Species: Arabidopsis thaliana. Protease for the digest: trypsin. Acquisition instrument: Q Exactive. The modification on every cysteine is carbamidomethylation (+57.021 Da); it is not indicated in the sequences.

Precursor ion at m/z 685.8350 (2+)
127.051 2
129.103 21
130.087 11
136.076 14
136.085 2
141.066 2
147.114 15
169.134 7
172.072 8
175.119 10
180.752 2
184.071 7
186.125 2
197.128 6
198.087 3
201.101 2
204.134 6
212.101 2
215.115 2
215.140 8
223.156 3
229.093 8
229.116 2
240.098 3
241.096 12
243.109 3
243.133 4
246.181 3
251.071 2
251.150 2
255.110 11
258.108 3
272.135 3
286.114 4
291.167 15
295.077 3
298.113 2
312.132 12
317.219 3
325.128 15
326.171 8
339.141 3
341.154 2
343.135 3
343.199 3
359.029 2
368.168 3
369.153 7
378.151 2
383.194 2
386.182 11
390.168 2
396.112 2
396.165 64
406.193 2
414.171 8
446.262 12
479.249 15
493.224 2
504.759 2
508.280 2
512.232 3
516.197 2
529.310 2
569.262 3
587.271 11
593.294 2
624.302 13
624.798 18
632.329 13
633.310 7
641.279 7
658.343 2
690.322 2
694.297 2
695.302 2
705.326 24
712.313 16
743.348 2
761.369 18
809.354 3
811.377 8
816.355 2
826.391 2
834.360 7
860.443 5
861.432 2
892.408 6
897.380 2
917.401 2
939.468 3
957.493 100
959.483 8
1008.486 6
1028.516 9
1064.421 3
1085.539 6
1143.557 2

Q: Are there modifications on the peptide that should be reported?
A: No, none to report.

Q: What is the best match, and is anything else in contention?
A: GGGGGGAPVEGEEAVK, probability 0.99

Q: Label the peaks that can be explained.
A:
| m/z | ion |
|---|---|
| 129.103 | y1-H2O |
| 130.087 | y1-NH3 |
| 147.114 | y1 |
| 169.134 | int PV-CO |
| 172.072 | b3 |
| 197.128 | int PV |
| 229.093 | b4 |
| 243.109 | int GGGA |
| 246.181 | y2 |
| 286.114 | b5 |
| 317.219 | y3 |
| 325.128 | b6-H2O |
| 326.171 | int PVE |
| 343.135 | b6 |
| 383.194 | int PVEG |
| 386.182 | a7 |
| 396.165 | b7-H2O |
| 414.171 | b7 |
| 446.262 | y4 |
| 479.249 | y9^2 |
| 493.224 | b8-H2O |
| 632.329 | y6 |
| 641.279 | int PVEGEE |
| 743.348 | y7-H2O |
| 761.369 | y7 |
| 860.443 | y8 |
| 939.468 | y9-H2O |
| 957.493 | y9 |
| 1028.516 | y10 |
| 1085.539 | y11 |

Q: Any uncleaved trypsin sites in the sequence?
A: No missed cleavages.

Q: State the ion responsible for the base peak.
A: The ion y9 gives the peak at m/z 957.493; it corresponds to the last 9 residues (PVEGEEAVK), charge 1+.

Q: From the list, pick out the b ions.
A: b3, b4, b5, b6 and b7.